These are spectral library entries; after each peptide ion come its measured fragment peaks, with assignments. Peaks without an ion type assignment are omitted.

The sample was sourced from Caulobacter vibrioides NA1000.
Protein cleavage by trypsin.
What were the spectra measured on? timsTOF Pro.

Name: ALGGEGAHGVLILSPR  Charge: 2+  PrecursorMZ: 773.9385
m/z 272.1739 (I 1) = y2
m/z 359.2007 (I 3) = y3
m/z 472.2863 (I 4) = y4
m/z 528.2758 (I 2) = a7
m/z 538.2570 (I 1) = b7-H2O
m/z 556.2720 (I 2) = b7
m/z 585.3729 (I 3) = y5
m/z 665.3334 (I 3) = a8
m/z 672.8719 (I 1) = y14-H2O^2
m/z 693.3298 (I 6) = b8
m/z 698.4529 (I 6) = y6
m/z 750.3516 (I 2) = b9
m/z 797.5240 (I 2) = y7
m/z 849.4210 (I 2) = b10
m/z 854.5449 (I 10) = y8
m/z 962.4990 (I 1) = b11
m/z 991.6034 (I 10) = y9
m/z 1062.6385 (I 2) = y10
m/z 1075.5786 (I 2) = b12
m/z 1119.6597 (I 5) = y11
m/z 1188.6735 (I 1) = b13
m/z 1305.7258 (I 3) = y13
m/z 1362.7463 (I 13) = y14
m/z 1475.8263 (I 2) = y15
m/z 1546.8699 (I 100) = p
Reliability: secure, 99%

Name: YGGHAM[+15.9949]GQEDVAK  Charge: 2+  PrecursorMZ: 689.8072
m/z 317.2180 (I 2) = y3
m/z 409.6667 (I 2) = b8^2
m/z 415.1689 (I 4) = b4
m/z 486.2160 (I 7) = b5
m/z 531.6965 (I 9) = b10^2
m/z 547.7585 (I 2) = y11-CH4SO^2
m/z 561.2852 (I 2) = y5
m/z 579.7573 (I 5) = y11^2
m/z 633.2402 (I 3) = b6
m/z 680.7919 (I 9) = p-H2O^2
m/z 746.3676 (I 8) = y7
m/z 893.3959 (I 7) = y8
m/z 900.4420 (I 4) = y9-CH4SO
m/z 964.4287 (I 6) = y9
m/z 1062.3805 (I 2) = b10
m/z 1101.4993 (I 11) = y10
m/z 1161.4573 (I 3) = b11
m/z 1232.4932 (I 6) = b12
m/z 1378.6035 (I 100) = p
Reliability: secure, 99%

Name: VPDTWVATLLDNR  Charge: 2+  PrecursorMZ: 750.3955
m/z 289.1603 (I 12) = y2
m/z 312.1557 (I 3) = b3
m/z 314.1345 (I 11) = int PDT
m/z 385.2080 (I 3) = a4
m/z 404.1875 (I 6) = y3
m/z 413.2000 (I 8) = b4
m/z 500.2100 (I 12) = int PDTW
m/z 517.2714 (I 7) = y4
m/z 571.2880 (I 11) = a5
m/z 581.2700 (I 3) = b5-H2O
m/z 599.2783 (I 17) = b5
m/z 630.3536 (I 12) = y5
m/z 670.3579 (I 4) = a6
m/z 698.3501 (I 14) = b6
m/z 731.4011 (I 19) = y6
m/z 769.3850 (I 4) = b7
m/z 802.4394 (I 40) = y7
m/z 901.5090 (I 27) = y8
m/z 1087.5883 (I 10) = y9
m/z 1188.6327 (I 4) = y10
m/z 1303.6630 (I 6) = y11
m/z 1382.7130 (I 6) = y12-H2O
m/z 1400.7174 (I 22) = y12
m/z 1499.7826 (I 100) = p
Reliability: secure, 99%